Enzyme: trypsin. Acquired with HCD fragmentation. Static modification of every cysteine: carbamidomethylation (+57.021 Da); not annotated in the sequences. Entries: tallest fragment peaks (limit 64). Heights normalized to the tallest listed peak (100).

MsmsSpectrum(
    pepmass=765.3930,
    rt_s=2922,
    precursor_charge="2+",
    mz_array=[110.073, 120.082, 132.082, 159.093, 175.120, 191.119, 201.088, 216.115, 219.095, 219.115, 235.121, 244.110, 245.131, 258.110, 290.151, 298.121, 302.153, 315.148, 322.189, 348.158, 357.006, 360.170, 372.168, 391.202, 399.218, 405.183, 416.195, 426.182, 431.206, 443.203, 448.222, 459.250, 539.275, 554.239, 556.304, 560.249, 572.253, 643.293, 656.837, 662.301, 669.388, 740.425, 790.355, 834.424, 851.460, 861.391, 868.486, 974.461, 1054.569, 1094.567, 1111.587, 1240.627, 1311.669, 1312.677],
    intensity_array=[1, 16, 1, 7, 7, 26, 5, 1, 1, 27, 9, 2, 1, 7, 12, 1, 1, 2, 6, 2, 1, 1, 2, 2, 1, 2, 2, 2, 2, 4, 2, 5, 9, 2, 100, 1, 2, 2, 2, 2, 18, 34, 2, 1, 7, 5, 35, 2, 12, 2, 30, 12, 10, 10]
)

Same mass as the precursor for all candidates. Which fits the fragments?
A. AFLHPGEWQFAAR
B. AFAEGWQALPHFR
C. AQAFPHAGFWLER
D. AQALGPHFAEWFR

Option: B; peptide: AFAEGWQALPHFR.

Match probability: 99%
Ion assignments: y1 at 175.120, y2 at 322.189, y3 at 459.250, y4 at 556.304, y5 at 669.388, y6 at 740.425, y7 at 868.486, y8 at 1054.569, y9 at 1111.587, y10 at 1240.627, y11 at 1311.669, b2 at 219.115, b3 at 290.151, b6 at 662.301, b7 at 790.355, b8 at 861.391, y4-NH3 at 539.275, y7-NH3 at 851.460, y9-NH3 at 1094.567, a2 at 191.119, internal AE at 201.088, internal GW-CO at 216.115, internal PH at 235.121, internal GW at 244.110, internal AEG at 258.110, internal WQ at 315.148, internal FAE at 348.158, internal GWQ at 372.168, internal FAEG at 405.183, imm H at 110.073, imm F at 120.082, imm W at 159.093, y11 iso1 at 1312.677